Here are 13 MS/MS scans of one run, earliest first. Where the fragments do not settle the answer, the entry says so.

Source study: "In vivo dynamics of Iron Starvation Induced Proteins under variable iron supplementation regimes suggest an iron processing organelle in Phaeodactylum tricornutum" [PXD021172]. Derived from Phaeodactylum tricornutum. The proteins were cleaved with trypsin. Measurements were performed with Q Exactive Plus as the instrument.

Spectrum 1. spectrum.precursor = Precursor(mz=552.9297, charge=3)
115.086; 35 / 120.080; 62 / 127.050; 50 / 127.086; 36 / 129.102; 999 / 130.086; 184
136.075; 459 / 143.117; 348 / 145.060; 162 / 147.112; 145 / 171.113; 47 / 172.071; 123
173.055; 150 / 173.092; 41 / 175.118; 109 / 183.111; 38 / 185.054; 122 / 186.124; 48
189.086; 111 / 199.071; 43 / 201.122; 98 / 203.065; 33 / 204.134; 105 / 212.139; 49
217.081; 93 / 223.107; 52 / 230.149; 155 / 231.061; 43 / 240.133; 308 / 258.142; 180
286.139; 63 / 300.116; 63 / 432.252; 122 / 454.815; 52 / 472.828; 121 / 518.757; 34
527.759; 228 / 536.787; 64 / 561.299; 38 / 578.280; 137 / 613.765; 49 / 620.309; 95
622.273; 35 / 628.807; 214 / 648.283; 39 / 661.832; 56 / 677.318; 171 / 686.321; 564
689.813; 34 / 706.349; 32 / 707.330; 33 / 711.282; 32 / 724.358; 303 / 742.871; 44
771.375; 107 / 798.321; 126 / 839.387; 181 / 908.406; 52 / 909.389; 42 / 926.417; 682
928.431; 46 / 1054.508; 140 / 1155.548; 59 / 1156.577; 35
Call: N(deam)GIDTTKSDYEREK
Match confidence: probable, 90%
Modified residues: deamidation on N1
Elemental formula: C68H109N19O29
Mass error: +2.1 ppm
Source protein: Mitochondria-targeted chaperonin (CPN60_1, B7FQ72)
Species: Phaeodactylum tricornutum
Peak assignments: 129.10: y_1-H2O; 130.09: y_1-NH3; 136.08: immonium Y; 143.12: GI-CO internal; 145.06: a_2; 147.11: y_1; 171.11: GI internal; 173.06: b_2; 185.05: SD-H2O internal; 189.09: DT-CO internal; 199.07: DT-H2O internal; 203.07: SD internal; 212.14: TK-H2O internal; 217.08: DT internal; 230.15: TK internal; 258.14: a_3; 286.14: b_3; 432.25: y_3; 518.76: y_8-H2O^2+; 527.76: y_8^2+; 561.30: y_4; 578.28: y_9^2+; 628.81: y_10^2+; 677.32: y_11-H2O^2+; 686.32: y_11^2+; 706.35: y_5-H2O; 707.33: y_5-NH3; 724.36: y_5; 742.87: y_12^2+; 771.38: y_13^2+; 839.39: y_6; 908.41: y_7-H2O; 909.39: y_7-NH3; 926.42: y_7; 1054.51: y_8; 1155.55: y_9

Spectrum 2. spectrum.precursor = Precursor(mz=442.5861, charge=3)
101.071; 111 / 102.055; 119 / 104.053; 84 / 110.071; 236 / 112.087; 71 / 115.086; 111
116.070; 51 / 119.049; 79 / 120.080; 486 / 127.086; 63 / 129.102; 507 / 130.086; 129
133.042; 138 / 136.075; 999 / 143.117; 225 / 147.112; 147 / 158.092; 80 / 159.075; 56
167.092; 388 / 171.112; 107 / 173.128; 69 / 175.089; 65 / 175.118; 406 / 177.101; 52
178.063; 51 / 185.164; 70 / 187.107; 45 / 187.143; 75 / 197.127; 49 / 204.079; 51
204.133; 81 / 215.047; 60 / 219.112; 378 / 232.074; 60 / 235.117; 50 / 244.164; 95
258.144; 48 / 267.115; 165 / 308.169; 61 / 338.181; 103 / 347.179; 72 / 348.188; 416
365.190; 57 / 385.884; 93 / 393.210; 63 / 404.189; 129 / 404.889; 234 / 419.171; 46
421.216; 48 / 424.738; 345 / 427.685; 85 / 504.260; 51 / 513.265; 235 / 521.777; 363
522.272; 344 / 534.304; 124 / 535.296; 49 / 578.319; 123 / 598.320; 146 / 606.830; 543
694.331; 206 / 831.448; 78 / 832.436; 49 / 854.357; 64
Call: LGLH(cam)GLRPSYR
Match confidence: probable, 90%
Modified residues: carbamidomethylation on H4
Elemental formula: C59H96N20O15
Mass error: +0.1 ppm
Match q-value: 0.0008
Source protein: ADP-ribosylation factor (Arf1, B7FR50)
Species: Phaeodactylum tricornutum
Peak assignments: 110.07: immonium H; 112.09: immonium R-NH3; 136.08: immonium Y; 143.12: a_2; 158.09: y_1-NH3; 171.11: b_2; 175.12: y_1; 308.17: LH(cam) internal; 338.18: y_2; 348.19: y_8^3+; 365.19: GLH(cam) internal; 385.88: y_9^3+; 404.89: y_10^3+; 424.74: y_7^2+; 513.27: y_8-NH3^2+; 521.78: y_8^2+; 535.30: b_5; 578.32: y_9^2+; 598.32: y_10-NH3^2+; 606.83: y_10^2+; 831.45: y_7-NH3

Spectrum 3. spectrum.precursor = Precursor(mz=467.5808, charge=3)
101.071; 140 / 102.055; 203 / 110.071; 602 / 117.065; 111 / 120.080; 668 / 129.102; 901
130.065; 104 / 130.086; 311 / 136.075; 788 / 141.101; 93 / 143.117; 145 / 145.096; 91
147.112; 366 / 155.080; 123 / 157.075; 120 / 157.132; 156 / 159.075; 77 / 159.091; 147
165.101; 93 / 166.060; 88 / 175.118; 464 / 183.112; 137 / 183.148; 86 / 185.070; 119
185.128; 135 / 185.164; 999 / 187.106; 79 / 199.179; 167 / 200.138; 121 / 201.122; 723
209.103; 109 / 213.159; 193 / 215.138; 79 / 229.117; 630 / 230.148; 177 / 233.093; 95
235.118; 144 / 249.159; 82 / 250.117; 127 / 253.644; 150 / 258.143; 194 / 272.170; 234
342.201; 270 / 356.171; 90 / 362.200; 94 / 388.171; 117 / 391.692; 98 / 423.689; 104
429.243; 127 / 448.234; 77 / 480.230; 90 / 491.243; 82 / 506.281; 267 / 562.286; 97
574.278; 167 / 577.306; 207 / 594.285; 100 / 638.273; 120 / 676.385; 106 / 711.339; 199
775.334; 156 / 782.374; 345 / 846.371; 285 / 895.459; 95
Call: VLDLIAHM(ox)ESQK as its M+1 isotope
Match confidence: secure, 98%
Modified residues: oxidation on M8
Elemental formula: C60H102N16O20S
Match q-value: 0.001
Source protein: Glyceraldehyde-3-phosphate dehydrogenase (GapC4, Q2TSX2)
Species: Phaeodactylum tricornutum
Peak assignments: 101.07: immonium Q; 102.06: immonium E; 110.07: immonium H; 129.10: y_1-H2O; 130.09: y_1-NH3; 147.11: y_1; 185.16: a_2; 213.16: b_2; 258.14: y_2-NH3; 342.20: LDL internal; 356.17: y_6-CH4SO^2+; 362.20: y_3; 388.17: y_6^2+; 391.69: y_7-CH4SO^2+; 423.69: y_7^2+; 448.23: y_8-CH4SO^2+; 480.23: y_8^2+; 491.24: y_4; 562.29: y_10-CH4SO^2+; 574.28: y_5-CH4SO; 594.29: y_10^2+; 638.27: y_5; 711.34: y_6-CH4SO; 775.33: y_6; 782.37: y_7-CH4SO; 846.37: y_7; 895.46: y_8-CH4SO

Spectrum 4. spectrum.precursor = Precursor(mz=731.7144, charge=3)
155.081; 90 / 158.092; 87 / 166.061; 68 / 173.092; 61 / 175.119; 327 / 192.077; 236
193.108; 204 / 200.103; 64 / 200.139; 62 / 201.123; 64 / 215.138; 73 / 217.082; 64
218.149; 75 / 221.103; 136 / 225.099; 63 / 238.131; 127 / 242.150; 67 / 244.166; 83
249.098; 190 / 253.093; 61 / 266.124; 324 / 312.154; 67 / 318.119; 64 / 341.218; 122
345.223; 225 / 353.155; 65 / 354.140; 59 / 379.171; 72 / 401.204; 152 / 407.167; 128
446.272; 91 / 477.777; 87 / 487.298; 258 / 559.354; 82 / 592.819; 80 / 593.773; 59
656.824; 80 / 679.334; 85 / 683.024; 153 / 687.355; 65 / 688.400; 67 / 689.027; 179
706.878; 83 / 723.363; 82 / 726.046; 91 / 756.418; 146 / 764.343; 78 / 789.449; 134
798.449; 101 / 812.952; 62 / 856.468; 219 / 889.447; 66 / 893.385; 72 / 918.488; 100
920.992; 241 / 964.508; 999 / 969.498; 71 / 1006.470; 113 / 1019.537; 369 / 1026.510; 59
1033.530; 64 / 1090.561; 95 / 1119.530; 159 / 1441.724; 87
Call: AH(cam)SESIVVETERPVDVAAAR
Match confidence: uncertain, 60%
Not ruled out: (cam)-AHSESIVVETERPVDVAAAR, outside chance, 15%
Peak assignments under the best match: 158.09: y_1-NH3; 175.12: y_1; 238.13: a_2; 242.15: VAA internal; 266.12: b_2; 312.15: PVD internal; 353.16: b_3; 477.78: y_9^2+; 487.30: y_5; 592.82: y_11^2+; 706.88: y_13^2+; 756.42: y_14^2+; 798.45: y_8; 812.95: y_15^2+; 856.47: y_16^2+; 920.99: y_17^2+; 964.51: y_18^2+

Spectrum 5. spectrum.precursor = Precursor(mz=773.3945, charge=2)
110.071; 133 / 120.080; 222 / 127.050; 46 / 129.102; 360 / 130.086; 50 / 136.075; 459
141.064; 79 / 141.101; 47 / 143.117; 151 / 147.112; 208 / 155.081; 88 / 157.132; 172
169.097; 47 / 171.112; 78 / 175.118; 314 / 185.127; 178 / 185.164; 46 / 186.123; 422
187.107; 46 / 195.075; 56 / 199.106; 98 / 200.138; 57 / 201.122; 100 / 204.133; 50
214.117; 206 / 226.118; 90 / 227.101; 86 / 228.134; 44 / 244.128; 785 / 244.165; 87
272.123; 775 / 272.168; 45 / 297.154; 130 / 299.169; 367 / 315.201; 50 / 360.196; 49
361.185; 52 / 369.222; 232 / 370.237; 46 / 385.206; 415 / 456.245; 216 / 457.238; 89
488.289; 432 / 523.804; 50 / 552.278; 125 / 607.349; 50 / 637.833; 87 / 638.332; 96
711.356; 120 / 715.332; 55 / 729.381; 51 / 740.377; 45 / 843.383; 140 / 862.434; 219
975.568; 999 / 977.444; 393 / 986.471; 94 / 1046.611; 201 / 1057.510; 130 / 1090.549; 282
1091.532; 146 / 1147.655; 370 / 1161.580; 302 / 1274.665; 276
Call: D(cam)VLAIDSTADKGGAR
Match confidence: uncertain, 50%
Not ruled out: (cam)-DVLAIDSTADKGGAR, outside chance, 20%
Peak assignments under the best match: 175.12: y_1; 244.13: a_2; 272.12: b_2; 360.20: y_4; 385.21: b_3; 456.25: b_4; 488.29: y_5; 637.83: y_13^2+; 638.33: y_13^2+ isotope; 862.43: y_9; 1090.55: y_11; 1161.58: y_12; 1274.67: y_13

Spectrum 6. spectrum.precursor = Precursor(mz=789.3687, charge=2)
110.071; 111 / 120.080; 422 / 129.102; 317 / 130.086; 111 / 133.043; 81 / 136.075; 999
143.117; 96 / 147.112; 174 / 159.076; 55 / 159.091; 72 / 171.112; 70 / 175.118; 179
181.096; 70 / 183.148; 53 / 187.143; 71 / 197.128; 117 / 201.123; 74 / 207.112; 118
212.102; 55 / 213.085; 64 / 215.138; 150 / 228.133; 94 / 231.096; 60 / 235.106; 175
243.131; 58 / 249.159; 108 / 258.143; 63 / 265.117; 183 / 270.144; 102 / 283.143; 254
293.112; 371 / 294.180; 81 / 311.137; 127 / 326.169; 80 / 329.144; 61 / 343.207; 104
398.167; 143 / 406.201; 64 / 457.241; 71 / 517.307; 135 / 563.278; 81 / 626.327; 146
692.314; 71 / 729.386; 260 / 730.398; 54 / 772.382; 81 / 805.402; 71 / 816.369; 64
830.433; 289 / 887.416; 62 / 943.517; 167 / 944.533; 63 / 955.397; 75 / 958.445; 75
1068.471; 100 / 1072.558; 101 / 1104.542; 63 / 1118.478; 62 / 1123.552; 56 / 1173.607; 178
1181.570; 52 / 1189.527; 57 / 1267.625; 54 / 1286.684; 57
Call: SSLTAC(cam)ADSDLYFK
Match confidence: probable, 90%
Modified residues: carbamidomethylation on C6
Elemental formula: C68H104N16O25S
Mass error: +9.5 ppm
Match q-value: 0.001
Source protein: Uncharacterized protein (PHATRDRAFT_37959, B7G4J1)
Species: Phaeodactylum tricornutum
Peak assignments: 120.08: immonium F; 129.10: y_1-H2O; 130.09: y_1-NH3; 133.04: immonium C(cam); 136.08: immonium Y; 147.11: y_1; 270.14: b_3-H2O; 294.18: y_2; 457.24: y_3; 772.38: y_6; 887.42: y_7; 958.45: y_8; 1118.48: y_9; 1189.53: y_10

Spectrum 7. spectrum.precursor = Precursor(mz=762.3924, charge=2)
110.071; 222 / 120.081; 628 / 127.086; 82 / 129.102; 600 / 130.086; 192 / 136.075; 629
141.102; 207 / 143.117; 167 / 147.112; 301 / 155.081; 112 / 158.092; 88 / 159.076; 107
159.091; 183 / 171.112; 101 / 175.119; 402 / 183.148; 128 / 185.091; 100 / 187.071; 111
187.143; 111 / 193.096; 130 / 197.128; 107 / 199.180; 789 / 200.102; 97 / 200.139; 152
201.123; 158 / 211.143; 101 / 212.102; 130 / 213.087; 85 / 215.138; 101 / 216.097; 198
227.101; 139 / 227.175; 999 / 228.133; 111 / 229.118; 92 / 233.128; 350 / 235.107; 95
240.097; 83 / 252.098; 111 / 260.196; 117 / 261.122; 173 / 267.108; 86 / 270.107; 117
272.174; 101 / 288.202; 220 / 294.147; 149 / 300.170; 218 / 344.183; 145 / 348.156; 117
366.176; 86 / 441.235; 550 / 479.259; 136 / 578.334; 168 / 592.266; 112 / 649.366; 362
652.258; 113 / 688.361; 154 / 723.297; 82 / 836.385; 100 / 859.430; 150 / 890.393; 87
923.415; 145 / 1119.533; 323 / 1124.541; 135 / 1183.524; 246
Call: LIIPYSLAENDM(ox)K as its M+1 isotope
Match confidence: probable, 90%
Modified residues: oxidation on M12
Elemental formula: C68H111N15O22S
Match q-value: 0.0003
Source protein: NodB homology domain-containing protein (PHATRDRAFT_40052, B7GAC5)
Species: Phaeodactylum tricornutum
Peak assignments: 129.10: y_1-H2O; 130.09: y_1-NH3; 136.08: immonium Y; 147.11: y_1; 199.18: a_2; 227.18: b_2; 294.15: y_2; 348.16: PYS internal; 592.27: y_10^2+; 652.26: y_5; 723.30: y_6; 836.39: y_7; 923.42: y_8; 1119.53: y_10-CH4SO; 1183.52: y_10

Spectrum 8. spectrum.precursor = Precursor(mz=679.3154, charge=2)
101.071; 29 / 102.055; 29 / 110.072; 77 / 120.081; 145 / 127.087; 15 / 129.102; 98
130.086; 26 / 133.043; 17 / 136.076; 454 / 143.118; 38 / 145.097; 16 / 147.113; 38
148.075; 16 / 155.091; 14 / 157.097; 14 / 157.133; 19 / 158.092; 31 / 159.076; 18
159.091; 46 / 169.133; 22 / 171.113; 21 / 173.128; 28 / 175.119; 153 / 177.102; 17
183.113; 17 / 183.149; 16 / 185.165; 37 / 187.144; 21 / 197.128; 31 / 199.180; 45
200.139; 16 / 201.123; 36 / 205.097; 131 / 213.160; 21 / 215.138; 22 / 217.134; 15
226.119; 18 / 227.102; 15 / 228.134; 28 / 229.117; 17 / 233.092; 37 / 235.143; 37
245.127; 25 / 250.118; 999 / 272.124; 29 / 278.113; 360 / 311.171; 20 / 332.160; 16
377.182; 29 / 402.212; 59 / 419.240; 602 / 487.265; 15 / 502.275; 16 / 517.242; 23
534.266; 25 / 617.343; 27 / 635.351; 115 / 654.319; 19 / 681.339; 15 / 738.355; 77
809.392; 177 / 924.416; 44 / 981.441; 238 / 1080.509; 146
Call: (cam)-GYVGDAGFDPFR
Match confidence: favoured, 70%
Peak assignments: 120.08: immonium F; 129.10: VG-CO internal; 136.08: immonium Y; 157.10: VG internal; 158.09: y_1-NH3; 175.12: y_1; 177.10: GF-CO internal; 205.10: GF internal; 217.13: PF-CO internal; 245.13: PF internal; 250.12: a_2; 272.12: VGD internal; 278.11: b_2; 377.18: b_3; 402.21: y_3-NH3; 419.24: y_3; 517.24: y_4-NH3; 534.27: y_4; 681.34: y_5; 738.36: y_6; 809.39: y_7; 924.42: y_8; 981.44: y_9; 1080.51: y_10

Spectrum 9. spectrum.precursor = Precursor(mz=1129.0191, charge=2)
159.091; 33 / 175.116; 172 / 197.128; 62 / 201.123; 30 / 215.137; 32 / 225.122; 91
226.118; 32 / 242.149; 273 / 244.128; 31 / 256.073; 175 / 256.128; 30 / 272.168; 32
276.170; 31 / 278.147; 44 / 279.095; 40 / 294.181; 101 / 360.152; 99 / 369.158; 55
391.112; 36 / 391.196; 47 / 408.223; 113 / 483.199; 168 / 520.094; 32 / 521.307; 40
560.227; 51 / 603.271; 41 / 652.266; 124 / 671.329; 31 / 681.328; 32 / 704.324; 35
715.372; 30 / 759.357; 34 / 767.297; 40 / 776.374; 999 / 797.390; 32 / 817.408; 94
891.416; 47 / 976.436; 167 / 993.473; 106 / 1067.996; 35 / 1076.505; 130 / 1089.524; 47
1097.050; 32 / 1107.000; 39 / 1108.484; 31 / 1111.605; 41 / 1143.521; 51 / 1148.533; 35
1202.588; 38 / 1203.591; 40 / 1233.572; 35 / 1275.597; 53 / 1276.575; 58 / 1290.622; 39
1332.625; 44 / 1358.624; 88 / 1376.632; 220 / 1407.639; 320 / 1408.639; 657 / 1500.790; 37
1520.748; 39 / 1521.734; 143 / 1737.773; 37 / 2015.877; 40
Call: LQYDTDLPTTDLLDC(cam)ETSR as its M+1 isotope
Match confidence: secure, 99%
Modified residues: carbamidomethylation on C15
Elemental formula: C94H150N24O38S
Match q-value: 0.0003
Source protein: Pirin N-terminal domain-containing protein (PTTT1_LOCUS19185, A0A8J9S529)
Species: Phaeodactylum tricornutum
Peak assignments: 175.12: y_1; 225.12: b_2-NH3; 242.15: b_2; 603.27: b_5-H2O; 652.27: y_5; 704.32: y_12^2+; 767.30: y_6; 976.44: y_8-NH3; 993.47: y_8; 1108.48: y_9; 1148.53: b_10; 1358.62: b_12-H2O; 1376.63: b_12; 1407.64: y_12; 1408.64: y_12 isotope; 1520.75: y_13

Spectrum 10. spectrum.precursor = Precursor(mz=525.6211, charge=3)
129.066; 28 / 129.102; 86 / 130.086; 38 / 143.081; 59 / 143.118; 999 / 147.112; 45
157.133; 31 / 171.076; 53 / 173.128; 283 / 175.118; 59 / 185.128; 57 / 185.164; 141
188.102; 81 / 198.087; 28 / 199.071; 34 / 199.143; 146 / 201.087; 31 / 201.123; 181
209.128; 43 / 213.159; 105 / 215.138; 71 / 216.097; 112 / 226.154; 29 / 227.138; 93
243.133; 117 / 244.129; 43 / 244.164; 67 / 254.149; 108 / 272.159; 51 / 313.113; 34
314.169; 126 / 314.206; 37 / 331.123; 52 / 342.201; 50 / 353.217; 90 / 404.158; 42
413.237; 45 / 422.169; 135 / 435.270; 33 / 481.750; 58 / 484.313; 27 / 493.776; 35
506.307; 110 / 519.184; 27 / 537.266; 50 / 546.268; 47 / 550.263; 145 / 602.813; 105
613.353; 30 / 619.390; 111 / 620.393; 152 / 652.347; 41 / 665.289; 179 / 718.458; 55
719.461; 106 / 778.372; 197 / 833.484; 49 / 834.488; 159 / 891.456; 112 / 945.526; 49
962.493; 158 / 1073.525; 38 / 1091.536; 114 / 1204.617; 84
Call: (cam)-ITVLEALLDKC(cam)DK
Match confidence: favoured, 65%
Peak assignments: 129.10: y_1-H2O; 130.09: y_1-NH3; 143.12: a_1; 147.11: y_1; 157.13: AL-CO internal; 173.13: TV-CO internal; 185.13: AL internal; 185.16: VL-CO internal; 201.09: EA internal; 201.12: TV internal; 213.16: VL internal; 215.14: LE-CO internal; 243.13: LE internal; 244.13: y_2-H2O; 244.16: a_2; 254.15: b_2-H2O; 272.16: b_2; 314.17: LEA internal; 314.21: TVL internal; 342.20: VLE internal; 353.22: b_3-H2O; 404.16: y_3-H2O; 413.24: VLEA internal; 422.17: y_3; 481.75: y_8^2+; 484.31: b_4; 519.18: DKC(cam)D internal; 537.27: y_9-H2O^2+; 546.27: y_9^2+; 550.26: y_4; 602.81: y_10^2+; 613.35: b_5; 652.35: y_11^2+; 665.29: y_5; 778.37: y_6; 891.46: y_7; 962.49: y_8; 1073.53: y_9-H2O; 1091.54: y_9; 1204.62: y_10

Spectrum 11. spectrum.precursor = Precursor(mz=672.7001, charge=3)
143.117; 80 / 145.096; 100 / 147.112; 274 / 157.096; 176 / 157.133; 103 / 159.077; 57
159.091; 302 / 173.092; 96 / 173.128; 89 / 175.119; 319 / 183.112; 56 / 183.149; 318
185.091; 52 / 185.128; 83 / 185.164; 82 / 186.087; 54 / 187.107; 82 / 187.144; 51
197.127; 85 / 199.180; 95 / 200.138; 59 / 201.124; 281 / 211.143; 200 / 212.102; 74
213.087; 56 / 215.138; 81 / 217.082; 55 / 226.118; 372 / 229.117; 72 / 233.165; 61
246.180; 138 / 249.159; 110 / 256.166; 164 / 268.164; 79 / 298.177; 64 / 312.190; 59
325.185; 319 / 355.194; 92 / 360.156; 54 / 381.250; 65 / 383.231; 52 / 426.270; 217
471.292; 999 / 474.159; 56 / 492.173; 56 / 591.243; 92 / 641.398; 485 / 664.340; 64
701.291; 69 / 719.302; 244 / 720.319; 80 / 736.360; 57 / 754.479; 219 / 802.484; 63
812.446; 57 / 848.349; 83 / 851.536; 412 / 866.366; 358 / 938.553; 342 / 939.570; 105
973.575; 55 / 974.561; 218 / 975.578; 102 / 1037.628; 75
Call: TAGM(ox)DVQFLVSPLGLPQVK
Match confidence: favoured, 75%
Peak assignments: 145.10: a_2; 147.11: y_1; 157.10: SP-CO internal; 173.09: b_2; 183.15: PL-CO internal; 185.09: SP internal; 187.11: VS internal; 211.14: PL internal; 212.10: b_3-H2O; 226.12: PQ internal; 246.18: y_2; 268.16: PLG internal; 298.18: SPL internal; 325.19: PQV internal; 355.19: SPLG internal; 381.25: PLGL internal; 426.27: y_8^2+; 471.29: y_4; 474.16: b_5-H2O; 492.17: b_5; 591.24: b_6; 641.40: y_6; 701.29: b_7-H2O; 719.30: b_7; 754.48: y_7; 848.35: b_8-H2O; 851.54: y_8; 866.37: b_8; 938.55: y_9; 1037.63: y_10

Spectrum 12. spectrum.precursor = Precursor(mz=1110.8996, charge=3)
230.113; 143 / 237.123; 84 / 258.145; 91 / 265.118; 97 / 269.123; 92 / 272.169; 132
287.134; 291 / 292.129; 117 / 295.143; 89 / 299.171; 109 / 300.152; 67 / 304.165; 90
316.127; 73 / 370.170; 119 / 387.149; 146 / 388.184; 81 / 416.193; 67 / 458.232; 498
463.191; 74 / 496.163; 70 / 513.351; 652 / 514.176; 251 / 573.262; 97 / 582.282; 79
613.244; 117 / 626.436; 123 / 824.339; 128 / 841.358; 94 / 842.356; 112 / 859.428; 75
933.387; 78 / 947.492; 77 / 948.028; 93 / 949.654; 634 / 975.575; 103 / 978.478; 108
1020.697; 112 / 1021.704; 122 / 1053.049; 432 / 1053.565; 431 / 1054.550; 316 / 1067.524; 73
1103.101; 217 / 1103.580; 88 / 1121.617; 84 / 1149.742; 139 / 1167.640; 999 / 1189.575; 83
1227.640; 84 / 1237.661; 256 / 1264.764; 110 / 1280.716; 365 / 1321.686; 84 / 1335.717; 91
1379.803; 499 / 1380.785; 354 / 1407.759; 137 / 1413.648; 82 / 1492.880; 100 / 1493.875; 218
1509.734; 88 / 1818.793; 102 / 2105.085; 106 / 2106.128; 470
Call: TGQTQWEFFVPDDGEVLDDEAPLLLPLKR as its M+2 isotope
Match confidence: probable, 90%
Modified residues: none
Elemental formula: C152H230N36O48
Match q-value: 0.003
Source protein: Uncharacterized protein (PHATRDRAFT_43420, B7FS65)
Species: Phaeodactylum tricornutum
Peak assignments: 269.12: b_3-H2O; 287.13: b_3; 370.17: b_4-H2O; 388.18: b_4; 416.19: TQW internal; 513.35: y_4; 514.18: PDDGE internal; 613.24: PDDGEV internal; 626.44: y_5; 949.65: y_8; 1020.70: y_9; 1021.70: y_9 isotope; 1053.05: y_19^2+; 1149.74: y_10; 1264.76: y_11; 1379.80: y_12; 1492.88: y_13; 1493.88: y_13 isotope; 1818.79: b_16-H2O; 2105.09: y_19

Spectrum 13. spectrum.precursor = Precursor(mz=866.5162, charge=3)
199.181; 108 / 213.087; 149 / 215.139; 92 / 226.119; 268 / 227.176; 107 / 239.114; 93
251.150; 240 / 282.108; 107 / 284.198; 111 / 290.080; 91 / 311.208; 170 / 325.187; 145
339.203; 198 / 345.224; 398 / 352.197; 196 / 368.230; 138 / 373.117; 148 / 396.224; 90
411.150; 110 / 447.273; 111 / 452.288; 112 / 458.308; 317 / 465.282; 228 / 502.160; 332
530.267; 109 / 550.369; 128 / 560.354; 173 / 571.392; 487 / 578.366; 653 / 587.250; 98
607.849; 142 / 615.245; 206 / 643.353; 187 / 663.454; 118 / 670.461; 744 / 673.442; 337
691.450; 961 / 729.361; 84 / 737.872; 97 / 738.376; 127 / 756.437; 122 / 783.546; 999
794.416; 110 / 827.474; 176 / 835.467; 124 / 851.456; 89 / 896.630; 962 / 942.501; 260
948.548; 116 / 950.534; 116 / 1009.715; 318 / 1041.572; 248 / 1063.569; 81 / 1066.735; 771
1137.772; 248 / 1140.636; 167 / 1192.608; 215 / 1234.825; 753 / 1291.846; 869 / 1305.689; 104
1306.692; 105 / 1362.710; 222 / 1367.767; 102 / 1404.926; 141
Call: LHTLLLPDC(cam)ELGPAGLLLVILGIR as its M+1 isotope
Match confidence: secure, 99%
Modified residues: carbamidomethylation on C9
Elemental formula: C120H206N30O31S
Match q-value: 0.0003
Source protein: Uncharacterized protein (PHATRDRAFT_54869, B7G685)
Species: Phaeodactylum tricornutum
Peak assignments: 199.18: LL-CO internal; 213.09: PD internal; 215.14: TL internal; 226.12: GPA internal; 227.18: LL internal; 239.11: HT internal; 251.15: b_2; 284.20: GLL internal; 290.08: C(cam)E internal; 339.20: LGPA internal; 345.22: y_3; 352.20: b_3; 373.12: PDC(cam) internal; 447.27: b_4-H2O; 452.29: PAGLL internal; 458.31: y_4; 465.28: b_4; 502.16: PDC(cam)E internal; 550.37: a_5; 560.35: b_5-H2O; 571.39: y_5; 578.37: b_5; 615.25: PDC(cam)EL internal; 663.45: a_6; 670.46: y_6; 673.44: b_6-H2O; 691.45: b_6; 783.55: y_7; 794.42: b_15^2+; 896.63: y_8; 1009.72: y_9; 1063.57: b_9; 1066.74: y_10; 1137.77: y_11; 1192.61: b_10; 1234.83: y_12; 1291.85: y_13; 1305.69: b_11; 1306.69: b_11 isotope; 1362.71: b_12; 1404.93: y_14